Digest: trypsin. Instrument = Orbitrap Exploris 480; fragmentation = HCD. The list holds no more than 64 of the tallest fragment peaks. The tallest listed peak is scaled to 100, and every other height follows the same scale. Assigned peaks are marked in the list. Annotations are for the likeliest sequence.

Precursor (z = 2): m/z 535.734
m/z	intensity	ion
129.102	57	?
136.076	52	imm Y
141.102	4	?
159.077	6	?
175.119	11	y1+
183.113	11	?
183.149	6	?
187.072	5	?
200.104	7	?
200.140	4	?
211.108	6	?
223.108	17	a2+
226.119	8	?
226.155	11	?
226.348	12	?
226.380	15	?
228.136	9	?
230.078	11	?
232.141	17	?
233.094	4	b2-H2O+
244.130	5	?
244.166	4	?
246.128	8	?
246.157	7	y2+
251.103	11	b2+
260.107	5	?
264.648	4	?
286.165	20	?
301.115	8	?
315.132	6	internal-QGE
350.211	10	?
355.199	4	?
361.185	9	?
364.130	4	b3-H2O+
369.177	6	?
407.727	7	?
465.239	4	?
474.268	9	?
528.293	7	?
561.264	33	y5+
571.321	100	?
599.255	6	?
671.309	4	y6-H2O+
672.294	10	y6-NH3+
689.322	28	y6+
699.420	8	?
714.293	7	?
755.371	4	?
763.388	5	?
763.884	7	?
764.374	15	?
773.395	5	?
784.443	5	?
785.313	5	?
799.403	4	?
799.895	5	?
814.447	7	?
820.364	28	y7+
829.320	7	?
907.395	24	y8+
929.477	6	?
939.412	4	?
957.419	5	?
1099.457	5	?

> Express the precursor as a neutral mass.
Applying (m/z − 1.00728) × 2 yields 1069.453 Da.

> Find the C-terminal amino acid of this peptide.
Arginine (R).

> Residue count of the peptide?
9 amino acid residues.

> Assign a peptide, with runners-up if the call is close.
YSMQGEEAR (99%)

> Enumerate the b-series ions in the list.
b2.